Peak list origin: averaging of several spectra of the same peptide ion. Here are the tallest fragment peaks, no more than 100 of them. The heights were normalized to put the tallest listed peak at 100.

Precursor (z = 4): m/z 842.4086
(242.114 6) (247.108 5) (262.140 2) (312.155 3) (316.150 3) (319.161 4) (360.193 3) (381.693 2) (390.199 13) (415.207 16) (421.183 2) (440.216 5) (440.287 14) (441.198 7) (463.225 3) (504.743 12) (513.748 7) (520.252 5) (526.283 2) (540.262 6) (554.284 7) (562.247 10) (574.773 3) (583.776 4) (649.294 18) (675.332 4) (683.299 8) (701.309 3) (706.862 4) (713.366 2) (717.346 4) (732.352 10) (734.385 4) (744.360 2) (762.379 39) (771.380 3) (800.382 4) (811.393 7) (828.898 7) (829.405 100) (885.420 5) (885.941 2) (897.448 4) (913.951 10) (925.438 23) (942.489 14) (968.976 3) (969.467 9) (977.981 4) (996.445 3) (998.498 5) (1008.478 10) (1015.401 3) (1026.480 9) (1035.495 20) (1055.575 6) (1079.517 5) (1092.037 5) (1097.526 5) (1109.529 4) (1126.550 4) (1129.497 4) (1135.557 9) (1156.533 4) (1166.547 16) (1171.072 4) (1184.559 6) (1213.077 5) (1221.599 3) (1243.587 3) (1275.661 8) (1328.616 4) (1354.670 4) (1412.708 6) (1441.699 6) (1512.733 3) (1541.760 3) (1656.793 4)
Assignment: AHPDVELYTASIDQGLN(+0.98)EHGYIIPGLGDAGDK
Confidence: 99%
Modifications: deamidation on N17
Formula: C148H224N38O52
Calculated monoisotopic mass: 3365.6052 Da
Matched intensity: 80%
Backbone bonds with an ion: 22 of 31
Stretches of unproven order: A1-D4, D13-Q14, G15-L16, E18-H19, G20-Y21, G27-D28, D31-K32
Assignments: y9 (829.41) | b7 (762.38) | b8 (925.44) | y20++ (1035.50) | b6 (649.29) | y9++ (415.21) | b11-H2O (1166.55) | y10 (942.49) | y4 (390.20) | b9-H2O++ (504.74) | b9-H2O (1008.48) | y6 (562.25) | y8 (732.35) | y18++ (913.95) | y22++ (1135.56) | b9 (1026.48) | y13 (1275.66) | int(PDVE) (441.20) | y16++ (828.90) | b9++ (513.75) | int(PDVEL) (554.28) | y9-H2O (811.39) | b10-H2O++ (540.26) | b11 (1184.56) | y11 (1055.58) | a9 (998.50) | b10 (1097.53) | y21++ (1092.04) | b5 (520.25) | b10-H2O (1079.52) | int(PGLGD) (440.22) | b22++ (1213.08) | a8 (897.45) | a7 (734.39) | y7 (675.33) | b11-H2O++ (583.78) | b21++ (1156.53) | y16 (1656.79) | y3 (319.16) | y23++ (1171.07) | y22-H2O++ (1126.55) | int(PDVELY) (717.35) | int(PDV) (312.16) | y15++ (771.38) | y15 (1541.76) | b8++ (463.23) | int(SID) (316.15) | y24++ (1221.60) | b7++ (381.69) | b4 (421.18) | y2 (262.14)

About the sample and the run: Source organism: Escherichia coli. The fragments were produced by HCD.